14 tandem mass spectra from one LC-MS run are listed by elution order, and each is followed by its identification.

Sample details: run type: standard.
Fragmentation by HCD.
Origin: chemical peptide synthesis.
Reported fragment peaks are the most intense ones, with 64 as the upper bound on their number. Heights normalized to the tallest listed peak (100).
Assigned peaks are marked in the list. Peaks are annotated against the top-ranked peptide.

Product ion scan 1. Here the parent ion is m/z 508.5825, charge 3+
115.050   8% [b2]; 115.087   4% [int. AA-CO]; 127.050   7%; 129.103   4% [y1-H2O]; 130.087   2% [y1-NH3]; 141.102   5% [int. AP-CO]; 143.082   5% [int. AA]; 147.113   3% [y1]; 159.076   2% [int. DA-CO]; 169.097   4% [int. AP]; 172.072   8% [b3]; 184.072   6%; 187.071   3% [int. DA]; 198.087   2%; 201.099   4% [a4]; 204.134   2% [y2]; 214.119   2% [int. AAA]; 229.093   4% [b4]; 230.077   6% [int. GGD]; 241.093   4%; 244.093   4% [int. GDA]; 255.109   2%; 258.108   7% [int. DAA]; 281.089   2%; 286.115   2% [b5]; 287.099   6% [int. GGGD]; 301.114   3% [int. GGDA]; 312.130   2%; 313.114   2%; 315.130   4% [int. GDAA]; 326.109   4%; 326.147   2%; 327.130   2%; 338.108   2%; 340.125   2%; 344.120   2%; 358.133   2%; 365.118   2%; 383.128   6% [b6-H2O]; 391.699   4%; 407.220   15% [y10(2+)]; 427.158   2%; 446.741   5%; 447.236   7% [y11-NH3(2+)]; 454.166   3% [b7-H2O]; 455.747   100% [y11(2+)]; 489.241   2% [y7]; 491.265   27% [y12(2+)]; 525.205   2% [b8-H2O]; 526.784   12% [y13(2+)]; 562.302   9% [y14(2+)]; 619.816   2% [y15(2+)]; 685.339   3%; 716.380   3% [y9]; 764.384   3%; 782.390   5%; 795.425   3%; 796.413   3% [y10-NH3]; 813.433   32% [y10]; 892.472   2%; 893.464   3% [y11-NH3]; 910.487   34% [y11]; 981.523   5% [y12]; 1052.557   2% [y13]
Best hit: GGGGGDAAAPPARGGGGGGK (99%)

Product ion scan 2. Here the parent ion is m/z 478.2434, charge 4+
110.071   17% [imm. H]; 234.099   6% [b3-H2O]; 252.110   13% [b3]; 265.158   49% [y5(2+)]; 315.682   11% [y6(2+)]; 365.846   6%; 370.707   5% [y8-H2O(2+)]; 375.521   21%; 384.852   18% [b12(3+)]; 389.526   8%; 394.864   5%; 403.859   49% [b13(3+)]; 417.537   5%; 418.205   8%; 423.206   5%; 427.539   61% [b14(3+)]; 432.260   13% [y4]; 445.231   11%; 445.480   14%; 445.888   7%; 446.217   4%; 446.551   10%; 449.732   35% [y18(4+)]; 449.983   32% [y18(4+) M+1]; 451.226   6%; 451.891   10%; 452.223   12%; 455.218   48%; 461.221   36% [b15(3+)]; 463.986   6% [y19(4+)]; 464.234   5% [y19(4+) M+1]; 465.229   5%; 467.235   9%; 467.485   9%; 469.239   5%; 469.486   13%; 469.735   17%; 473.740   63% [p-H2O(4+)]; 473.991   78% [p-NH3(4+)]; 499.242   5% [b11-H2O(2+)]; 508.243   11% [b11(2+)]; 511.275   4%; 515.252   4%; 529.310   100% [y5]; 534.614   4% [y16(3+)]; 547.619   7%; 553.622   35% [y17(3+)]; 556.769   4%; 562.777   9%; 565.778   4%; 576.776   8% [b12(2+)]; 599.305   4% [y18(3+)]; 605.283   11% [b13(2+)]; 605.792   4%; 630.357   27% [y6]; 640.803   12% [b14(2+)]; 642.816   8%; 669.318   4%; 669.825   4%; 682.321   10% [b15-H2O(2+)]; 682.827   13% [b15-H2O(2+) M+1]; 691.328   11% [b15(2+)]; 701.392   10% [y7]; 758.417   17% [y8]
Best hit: GGHGAPRHSASHGATPSGLR (90%)

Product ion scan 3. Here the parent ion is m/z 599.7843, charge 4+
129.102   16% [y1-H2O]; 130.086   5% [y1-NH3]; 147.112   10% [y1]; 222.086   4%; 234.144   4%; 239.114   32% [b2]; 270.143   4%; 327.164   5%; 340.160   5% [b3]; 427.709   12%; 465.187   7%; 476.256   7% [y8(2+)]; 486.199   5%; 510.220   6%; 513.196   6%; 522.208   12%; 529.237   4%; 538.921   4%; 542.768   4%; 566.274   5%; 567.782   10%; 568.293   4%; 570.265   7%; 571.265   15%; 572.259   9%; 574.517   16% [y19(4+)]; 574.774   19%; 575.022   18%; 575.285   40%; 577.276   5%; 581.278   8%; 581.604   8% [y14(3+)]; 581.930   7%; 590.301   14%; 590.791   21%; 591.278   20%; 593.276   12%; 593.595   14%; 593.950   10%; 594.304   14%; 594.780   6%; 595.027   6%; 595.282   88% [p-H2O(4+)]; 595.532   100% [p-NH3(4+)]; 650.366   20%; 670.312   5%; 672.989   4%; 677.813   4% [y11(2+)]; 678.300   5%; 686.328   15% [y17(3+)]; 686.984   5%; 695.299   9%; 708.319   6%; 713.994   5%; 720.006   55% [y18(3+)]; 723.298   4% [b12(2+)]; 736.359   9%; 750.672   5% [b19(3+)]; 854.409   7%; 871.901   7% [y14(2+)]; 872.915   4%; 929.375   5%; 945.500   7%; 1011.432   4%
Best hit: THTGEKPYQC[Carbamidomethyl]NEC[Carbamidomethyl]GKAFIQK (90%)

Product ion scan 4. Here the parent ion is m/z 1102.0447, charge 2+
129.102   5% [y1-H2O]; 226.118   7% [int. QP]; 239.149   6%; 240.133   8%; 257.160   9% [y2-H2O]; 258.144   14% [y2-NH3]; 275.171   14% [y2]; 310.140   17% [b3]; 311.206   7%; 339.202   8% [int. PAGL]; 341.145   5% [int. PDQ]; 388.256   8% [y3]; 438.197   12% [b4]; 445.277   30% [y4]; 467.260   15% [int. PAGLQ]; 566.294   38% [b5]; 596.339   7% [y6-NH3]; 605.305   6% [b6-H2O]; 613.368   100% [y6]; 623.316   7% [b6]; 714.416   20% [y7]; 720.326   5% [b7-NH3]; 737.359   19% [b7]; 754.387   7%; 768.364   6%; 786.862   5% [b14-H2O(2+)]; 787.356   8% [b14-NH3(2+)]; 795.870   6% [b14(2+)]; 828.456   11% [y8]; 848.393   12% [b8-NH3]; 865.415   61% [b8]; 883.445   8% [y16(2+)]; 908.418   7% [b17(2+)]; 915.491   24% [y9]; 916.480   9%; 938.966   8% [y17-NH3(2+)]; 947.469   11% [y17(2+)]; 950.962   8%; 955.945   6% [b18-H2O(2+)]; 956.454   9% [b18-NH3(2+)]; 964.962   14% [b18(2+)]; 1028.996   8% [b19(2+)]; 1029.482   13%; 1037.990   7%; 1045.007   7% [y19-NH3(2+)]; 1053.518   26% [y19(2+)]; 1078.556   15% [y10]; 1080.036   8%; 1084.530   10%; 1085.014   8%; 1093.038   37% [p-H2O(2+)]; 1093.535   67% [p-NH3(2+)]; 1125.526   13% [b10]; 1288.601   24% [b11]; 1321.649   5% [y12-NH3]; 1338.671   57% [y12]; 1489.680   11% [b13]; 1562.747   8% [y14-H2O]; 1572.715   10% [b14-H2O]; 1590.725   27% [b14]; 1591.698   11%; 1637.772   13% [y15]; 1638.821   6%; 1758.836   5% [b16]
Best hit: PPDQKGNQPYYSNTPAGLQK (99%)

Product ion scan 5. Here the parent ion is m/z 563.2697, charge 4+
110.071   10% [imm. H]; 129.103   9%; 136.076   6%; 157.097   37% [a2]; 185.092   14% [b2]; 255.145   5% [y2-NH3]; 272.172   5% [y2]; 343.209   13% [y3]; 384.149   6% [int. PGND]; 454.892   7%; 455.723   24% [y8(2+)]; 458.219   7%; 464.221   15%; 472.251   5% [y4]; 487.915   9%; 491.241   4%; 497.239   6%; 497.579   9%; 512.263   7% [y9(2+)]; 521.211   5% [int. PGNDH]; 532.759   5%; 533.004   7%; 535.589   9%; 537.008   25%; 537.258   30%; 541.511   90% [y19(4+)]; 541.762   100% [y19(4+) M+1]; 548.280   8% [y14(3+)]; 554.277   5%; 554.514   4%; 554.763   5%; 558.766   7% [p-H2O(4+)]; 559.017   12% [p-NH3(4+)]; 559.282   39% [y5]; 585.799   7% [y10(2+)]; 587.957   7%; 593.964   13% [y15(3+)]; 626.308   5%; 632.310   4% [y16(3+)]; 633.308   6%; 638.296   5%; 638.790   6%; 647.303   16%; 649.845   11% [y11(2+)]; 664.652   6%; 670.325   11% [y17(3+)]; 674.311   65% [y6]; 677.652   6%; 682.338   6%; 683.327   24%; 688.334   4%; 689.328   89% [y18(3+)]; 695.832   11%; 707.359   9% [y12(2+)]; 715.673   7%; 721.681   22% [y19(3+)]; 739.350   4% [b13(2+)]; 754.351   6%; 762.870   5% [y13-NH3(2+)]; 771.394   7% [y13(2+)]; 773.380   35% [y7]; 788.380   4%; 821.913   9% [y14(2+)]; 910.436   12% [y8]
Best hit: SPGNDHTQDKFLHVDSEAPR (99%)

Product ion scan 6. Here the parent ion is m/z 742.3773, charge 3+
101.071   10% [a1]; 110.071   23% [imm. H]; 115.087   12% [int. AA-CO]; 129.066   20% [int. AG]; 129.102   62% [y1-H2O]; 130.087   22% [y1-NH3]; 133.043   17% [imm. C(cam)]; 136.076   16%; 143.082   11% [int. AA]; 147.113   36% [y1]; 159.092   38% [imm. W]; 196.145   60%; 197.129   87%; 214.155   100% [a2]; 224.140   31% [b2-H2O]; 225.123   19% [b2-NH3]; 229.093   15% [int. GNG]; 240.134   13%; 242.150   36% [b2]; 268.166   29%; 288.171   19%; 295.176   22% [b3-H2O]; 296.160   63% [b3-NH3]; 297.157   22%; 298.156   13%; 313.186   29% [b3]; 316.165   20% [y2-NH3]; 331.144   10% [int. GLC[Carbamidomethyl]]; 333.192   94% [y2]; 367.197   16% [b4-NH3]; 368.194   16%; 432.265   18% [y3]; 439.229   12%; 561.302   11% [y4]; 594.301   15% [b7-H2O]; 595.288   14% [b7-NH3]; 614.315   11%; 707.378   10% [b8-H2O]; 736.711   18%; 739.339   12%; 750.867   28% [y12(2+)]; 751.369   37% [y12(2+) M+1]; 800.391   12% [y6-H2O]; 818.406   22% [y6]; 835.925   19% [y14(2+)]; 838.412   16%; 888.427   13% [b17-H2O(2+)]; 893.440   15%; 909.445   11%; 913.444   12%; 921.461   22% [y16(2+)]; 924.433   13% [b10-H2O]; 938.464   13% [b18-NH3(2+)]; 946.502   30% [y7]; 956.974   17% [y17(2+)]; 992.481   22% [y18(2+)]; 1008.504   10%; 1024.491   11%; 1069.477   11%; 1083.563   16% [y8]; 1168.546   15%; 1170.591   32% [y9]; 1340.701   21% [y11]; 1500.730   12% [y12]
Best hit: QLAAGNGLC[Carbamidomethyl]GISHKEQEVWK (99%)

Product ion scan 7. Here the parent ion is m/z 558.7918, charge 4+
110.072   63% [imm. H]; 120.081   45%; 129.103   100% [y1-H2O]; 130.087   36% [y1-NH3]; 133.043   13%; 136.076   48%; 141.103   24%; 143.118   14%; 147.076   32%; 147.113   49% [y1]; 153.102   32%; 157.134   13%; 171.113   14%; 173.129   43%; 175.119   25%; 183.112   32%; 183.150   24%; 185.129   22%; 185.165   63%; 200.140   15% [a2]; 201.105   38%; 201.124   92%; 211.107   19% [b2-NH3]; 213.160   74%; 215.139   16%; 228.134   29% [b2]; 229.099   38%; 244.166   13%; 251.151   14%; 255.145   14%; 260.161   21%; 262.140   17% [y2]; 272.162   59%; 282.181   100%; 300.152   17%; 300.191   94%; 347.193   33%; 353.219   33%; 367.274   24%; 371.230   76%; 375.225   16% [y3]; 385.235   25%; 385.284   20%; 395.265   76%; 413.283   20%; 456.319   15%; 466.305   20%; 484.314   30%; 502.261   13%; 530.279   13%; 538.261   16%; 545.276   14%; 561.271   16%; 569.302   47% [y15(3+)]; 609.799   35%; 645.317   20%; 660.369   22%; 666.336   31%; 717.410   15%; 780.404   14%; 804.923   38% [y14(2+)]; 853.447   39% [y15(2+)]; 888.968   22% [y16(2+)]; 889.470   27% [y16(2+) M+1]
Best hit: LNPMAPPSRQGSELHEIIDK (90%)

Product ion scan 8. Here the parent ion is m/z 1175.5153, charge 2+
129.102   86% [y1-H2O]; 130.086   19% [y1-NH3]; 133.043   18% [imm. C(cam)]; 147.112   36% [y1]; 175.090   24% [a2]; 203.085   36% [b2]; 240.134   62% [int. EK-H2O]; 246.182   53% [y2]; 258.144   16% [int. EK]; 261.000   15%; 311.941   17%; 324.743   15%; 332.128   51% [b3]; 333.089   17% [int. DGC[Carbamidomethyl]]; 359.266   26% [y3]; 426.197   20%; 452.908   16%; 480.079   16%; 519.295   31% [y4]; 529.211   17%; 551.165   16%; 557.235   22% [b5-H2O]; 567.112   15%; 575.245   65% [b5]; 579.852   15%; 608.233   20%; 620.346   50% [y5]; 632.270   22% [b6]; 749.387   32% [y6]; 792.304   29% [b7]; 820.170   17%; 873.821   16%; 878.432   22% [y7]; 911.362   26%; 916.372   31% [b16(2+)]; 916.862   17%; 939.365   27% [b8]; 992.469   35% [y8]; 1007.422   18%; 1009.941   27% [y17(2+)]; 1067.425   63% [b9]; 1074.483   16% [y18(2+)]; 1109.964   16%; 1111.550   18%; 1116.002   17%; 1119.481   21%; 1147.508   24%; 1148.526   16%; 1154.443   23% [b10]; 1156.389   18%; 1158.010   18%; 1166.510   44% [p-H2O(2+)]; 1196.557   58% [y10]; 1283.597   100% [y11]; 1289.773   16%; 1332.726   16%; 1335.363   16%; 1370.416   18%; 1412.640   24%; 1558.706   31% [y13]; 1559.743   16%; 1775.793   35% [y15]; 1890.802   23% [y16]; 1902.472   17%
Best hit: MAEKDGC[Carbamidomethyl]FQSGFNEETC[Carbamidomethyl]LVK (99%)

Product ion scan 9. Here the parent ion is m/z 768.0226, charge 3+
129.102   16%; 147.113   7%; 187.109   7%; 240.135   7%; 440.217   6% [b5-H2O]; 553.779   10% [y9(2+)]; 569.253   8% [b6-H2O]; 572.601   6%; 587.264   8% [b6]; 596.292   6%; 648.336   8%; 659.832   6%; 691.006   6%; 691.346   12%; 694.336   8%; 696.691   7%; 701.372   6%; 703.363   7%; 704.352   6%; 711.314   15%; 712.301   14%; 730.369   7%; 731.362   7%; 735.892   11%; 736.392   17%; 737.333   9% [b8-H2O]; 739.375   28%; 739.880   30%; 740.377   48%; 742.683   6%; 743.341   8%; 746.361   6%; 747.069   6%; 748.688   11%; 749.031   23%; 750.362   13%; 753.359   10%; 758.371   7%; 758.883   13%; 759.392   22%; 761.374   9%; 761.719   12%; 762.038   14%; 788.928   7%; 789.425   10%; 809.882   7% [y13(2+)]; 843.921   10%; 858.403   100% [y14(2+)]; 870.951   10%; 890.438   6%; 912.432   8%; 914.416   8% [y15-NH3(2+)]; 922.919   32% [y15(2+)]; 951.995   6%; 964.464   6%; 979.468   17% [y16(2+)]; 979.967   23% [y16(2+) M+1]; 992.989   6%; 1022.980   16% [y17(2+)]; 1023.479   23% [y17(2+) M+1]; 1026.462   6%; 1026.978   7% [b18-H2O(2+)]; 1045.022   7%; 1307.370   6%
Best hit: AGESLEPAYYDC[Carbamidomethyl]RFPQSVGR (90%)

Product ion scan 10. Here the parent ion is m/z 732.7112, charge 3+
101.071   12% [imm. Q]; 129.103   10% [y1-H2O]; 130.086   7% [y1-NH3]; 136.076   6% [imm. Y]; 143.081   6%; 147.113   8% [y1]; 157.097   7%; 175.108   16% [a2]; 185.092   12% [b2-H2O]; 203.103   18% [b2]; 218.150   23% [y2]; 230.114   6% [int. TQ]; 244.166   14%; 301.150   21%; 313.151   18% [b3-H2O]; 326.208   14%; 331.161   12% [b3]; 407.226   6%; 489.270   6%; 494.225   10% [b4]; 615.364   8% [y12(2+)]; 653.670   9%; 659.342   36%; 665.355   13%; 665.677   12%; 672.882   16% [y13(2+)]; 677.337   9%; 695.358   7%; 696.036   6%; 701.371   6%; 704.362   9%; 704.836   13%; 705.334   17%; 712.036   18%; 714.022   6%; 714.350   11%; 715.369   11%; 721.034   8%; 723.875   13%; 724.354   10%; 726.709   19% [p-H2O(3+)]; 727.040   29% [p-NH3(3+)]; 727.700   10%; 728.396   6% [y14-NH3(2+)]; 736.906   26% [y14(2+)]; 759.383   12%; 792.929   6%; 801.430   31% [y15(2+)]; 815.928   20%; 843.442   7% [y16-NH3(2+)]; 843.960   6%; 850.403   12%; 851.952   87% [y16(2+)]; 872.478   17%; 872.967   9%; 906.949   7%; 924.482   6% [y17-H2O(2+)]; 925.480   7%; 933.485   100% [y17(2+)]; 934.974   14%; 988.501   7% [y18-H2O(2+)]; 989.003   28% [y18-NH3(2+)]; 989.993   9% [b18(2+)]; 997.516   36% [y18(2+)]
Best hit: TTQYTEQDSVVTARGLLDAK (90%)

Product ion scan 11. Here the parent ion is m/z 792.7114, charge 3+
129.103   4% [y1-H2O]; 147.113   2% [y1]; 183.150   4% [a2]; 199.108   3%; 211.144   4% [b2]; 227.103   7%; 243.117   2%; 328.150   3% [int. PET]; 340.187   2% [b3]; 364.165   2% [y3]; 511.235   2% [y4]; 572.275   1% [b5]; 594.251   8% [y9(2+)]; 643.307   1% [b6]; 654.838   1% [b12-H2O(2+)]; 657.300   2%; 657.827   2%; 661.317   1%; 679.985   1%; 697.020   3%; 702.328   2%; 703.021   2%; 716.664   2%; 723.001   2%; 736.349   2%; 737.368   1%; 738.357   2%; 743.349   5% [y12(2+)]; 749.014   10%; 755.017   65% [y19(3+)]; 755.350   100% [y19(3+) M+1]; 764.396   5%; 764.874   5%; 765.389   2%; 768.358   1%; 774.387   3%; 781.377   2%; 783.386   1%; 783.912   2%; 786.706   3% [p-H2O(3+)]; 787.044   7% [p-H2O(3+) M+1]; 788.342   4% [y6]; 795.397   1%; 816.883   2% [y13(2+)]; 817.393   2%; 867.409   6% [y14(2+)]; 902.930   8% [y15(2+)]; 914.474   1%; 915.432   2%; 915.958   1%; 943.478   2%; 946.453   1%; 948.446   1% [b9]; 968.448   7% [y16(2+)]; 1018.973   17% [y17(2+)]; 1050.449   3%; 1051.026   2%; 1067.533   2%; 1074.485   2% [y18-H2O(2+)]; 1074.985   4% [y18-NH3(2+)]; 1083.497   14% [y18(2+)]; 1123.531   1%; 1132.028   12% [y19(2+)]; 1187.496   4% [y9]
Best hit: IPETMATFGLKHFDNYFGC[Carbamidomethyl]K (99%)

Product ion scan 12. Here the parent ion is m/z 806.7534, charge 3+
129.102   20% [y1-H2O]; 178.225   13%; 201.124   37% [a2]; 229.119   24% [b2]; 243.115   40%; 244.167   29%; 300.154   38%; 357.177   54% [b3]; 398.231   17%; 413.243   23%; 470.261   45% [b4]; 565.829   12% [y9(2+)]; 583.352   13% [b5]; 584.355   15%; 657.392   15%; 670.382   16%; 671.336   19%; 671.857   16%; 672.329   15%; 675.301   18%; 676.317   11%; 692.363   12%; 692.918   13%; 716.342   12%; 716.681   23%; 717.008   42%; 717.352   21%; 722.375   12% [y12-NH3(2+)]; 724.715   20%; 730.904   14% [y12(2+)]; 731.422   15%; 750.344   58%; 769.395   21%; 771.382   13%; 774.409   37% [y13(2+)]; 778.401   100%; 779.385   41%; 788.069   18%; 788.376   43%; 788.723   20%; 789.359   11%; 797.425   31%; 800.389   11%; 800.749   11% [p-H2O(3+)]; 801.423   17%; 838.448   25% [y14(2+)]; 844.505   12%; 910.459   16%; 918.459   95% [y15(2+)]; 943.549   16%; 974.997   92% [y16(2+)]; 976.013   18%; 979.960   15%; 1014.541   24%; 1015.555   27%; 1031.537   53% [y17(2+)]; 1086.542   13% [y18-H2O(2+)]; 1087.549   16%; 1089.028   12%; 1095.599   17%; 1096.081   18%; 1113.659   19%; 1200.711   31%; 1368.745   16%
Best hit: DIQLLC[Carbamidomethyl]QSSGWFPRPTAKWK (90%)

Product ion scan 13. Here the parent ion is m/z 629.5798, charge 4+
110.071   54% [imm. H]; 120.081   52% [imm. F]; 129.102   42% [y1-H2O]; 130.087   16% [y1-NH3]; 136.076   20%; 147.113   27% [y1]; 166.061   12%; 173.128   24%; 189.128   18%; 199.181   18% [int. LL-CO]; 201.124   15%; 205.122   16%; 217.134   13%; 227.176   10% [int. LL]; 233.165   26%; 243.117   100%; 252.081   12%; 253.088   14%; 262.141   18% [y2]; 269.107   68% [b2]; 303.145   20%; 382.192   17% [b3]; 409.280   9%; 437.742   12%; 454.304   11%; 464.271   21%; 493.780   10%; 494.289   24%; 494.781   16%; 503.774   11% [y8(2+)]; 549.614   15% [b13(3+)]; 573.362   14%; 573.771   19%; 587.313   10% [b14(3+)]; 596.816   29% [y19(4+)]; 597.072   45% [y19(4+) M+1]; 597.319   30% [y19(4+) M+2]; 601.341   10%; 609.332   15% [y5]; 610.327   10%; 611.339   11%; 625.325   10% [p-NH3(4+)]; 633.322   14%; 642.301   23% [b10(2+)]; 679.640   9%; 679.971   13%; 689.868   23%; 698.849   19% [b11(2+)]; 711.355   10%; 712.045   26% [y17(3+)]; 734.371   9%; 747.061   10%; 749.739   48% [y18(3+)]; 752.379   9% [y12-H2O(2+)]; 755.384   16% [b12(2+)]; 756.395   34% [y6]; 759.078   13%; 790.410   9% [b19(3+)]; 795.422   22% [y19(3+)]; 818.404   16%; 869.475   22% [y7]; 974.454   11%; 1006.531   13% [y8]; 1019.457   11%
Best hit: MHITQLNREC[Carbamidomethyl]LLHLFSFLDK (99%)

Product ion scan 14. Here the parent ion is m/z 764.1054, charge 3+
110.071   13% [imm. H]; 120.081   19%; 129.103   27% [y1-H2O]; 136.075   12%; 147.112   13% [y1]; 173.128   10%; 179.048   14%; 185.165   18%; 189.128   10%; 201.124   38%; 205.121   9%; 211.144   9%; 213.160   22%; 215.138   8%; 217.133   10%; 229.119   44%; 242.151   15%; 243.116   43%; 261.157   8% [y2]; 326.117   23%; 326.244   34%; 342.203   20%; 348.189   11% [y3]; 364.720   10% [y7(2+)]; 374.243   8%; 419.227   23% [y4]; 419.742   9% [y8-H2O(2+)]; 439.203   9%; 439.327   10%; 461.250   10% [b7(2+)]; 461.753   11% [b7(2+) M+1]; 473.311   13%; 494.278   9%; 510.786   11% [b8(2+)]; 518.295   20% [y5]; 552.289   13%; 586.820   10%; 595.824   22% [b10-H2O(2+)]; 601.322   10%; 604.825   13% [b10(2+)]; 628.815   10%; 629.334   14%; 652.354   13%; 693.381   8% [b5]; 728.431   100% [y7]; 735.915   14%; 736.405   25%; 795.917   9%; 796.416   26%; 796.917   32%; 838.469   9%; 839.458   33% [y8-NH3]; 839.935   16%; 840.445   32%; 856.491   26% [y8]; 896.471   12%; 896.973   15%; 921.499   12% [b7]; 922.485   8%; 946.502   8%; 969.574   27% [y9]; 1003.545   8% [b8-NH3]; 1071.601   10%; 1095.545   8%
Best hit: HKWIQIDVTSLLQPLVASNK (99%)